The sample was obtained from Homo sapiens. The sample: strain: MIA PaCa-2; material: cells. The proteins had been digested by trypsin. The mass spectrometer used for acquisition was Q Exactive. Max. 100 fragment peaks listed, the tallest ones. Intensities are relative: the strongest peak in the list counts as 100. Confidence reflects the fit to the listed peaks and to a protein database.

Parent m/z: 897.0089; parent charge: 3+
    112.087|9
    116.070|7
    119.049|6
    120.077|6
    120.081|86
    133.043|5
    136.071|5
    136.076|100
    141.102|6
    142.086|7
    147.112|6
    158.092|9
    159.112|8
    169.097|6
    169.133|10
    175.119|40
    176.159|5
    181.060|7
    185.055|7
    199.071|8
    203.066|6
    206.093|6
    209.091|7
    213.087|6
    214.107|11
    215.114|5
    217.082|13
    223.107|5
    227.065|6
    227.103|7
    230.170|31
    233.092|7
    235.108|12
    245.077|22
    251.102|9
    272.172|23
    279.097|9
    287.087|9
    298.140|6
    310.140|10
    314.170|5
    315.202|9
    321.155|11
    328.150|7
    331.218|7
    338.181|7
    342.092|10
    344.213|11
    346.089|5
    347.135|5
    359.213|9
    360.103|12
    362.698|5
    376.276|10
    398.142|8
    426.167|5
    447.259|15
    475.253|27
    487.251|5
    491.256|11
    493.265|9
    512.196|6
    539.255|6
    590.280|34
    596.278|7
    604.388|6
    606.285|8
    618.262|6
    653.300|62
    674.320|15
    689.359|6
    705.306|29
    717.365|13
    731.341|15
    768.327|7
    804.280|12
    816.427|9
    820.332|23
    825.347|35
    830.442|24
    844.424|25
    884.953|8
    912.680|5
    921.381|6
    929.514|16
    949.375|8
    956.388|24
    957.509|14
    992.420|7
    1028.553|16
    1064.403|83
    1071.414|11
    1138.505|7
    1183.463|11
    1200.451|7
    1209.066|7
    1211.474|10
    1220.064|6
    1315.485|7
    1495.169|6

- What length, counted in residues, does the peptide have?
  Residue count: 23.

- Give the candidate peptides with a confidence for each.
  (tmt)-GGMN(deam)DDEDFYDEDMGDGGGGSYR - secure, 99%

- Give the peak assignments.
  immonium Y at 136.076, immonium F at 120.081, b8 at 1064.403, y7 at 653.300, y1 at 175.119, y9 at 825.347, b4 at 590.280, cleaved tag at 230.170, b5 at 705.306, b3 at 475.253, y10 at 956.388, b6 at 820.332, internal DE at 245.077, a3 at 447.259, internal DE-CO at 217.082, internal DDE at 360.103, y11 at 1071.414, y2-NH3 at 321.155, b2 at 344.213, b9 at 1211.474, internal DDE-H2O at 342.092, y1-NH3 at 158.092, immonium R-NH3 at 112.087, internal SY at 251.102, internal YD at 279.097, b7 at 949.375, y8 at 768.327, y2 at 338.181, y13 at 1315.485, y12 at 1200.451, internal SY-H2O at 233.092, y6 at 596.278, y5 at 539.255, internal DE-H2O at 227.065, a7 at 921.381, internal DFY at 426.167, internal N(deam)DD at 346.089, internal SY-CO at 223.107

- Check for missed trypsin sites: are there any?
  It has none.

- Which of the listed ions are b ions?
  b2, b3, b4, b5, b6, b7, b8 and b9.

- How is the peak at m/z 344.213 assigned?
  The peak at m/z 344.213 is b2: the first 2 residues (GG), charge 1+.